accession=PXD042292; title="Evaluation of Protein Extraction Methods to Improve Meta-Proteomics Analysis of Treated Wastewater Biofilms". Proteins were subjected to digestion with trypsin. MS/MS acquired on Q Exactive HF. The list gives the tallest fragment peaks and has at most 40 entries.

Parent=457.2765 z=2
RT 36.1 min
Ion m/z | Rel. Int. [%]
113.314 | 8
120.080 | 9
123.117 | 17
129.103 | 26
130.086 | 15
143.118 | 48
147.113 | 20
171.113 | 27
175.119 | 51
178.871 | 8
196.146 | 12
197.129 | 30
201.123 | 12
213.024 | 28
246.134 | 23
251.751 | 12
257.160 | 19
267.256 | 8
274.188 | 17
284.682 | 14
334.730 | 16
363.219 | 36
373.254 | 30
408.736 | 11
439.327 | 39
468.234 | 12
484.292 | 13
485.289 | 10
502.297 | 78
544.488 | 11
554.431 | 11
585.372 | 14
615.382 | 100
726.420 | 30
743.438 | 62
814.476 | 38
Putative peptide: VAQIEVVR
Estimated confidence: firm, 99%
Mods: none; Chemical formula: C40H72N12O12; Precursor mass error: -0.9 ppm; Matched intensity: 60%; Bond coverage: 7 of 7; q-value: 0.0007; Organism: Enterococcus faecalis; Neutral mass: 912.538 Da; Residues whose order the peaks leave open: none
Labelled peaks: 143.118 (a2), 171.113 (b2), 175.119 (y1), 257.160 (y2-17), 274.188 (y2), 363.219 (y6-18^2+), 373.254 (y3), 484.292 (y4-18), 502.297 (y4), 615.382 (y5), 726.420 (y6-17), 743.438 (y6), 814.476 (y7)